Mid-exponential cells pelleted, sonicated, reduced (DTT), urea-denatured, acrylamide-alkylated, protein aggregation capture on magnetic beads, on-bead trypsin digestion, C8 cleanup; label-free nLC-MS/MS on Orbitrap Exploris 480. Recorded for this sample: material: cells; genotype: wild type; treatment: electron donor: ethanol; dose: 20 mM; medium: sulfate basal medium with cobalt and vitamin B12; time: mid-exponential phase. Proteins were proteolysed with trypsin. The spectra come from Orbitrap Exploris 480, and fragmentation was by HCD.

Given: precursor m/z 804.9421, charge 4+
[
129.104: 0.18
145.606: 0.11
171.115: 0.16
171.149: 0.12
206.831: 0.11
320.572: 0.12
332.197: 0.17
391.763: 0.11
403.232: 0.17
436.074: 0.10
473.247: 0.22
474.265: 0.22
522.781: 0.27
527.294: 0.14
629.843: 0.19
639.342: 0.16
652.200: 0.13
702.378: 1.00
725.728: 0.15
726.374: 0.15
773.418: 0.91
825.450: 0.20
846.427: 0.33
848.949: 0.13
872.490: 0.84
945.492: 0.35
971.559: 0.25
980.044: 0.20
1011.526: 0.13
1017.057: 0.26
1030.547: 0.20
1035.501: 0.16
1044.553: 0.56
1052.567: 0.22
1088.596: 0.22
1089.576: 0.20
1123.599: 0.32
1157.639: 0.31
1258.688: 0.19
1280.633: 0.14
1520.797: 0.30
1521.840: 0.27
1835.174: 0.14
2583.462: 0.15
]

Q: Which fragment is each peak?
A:
332.197  y4
403.232  y5
474.265  y6
702.378  y8
773.418  y9
872.490  y10
971.559  y11
848.949  y19^2
980.044  y21^2
1030.547  y22^2
171.115  b3^2
527.294  b5
846.427  b8
945.492  b9
473.247  b9^2
1044.553  b10
522.781  b10^2
1157.639  b11
1258.688  b12
629.843  b12^2
1520.797  b14
1017.057  b19^2
1052.567  b20^2
725.728  b21^3
1123.599  b22^2
129.104  y1-H2O
1521.840  y32-H2O^2

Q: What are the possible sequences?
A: RLAADGFDVVITYVSKPEAAAAVVADIAAAGGK (secure)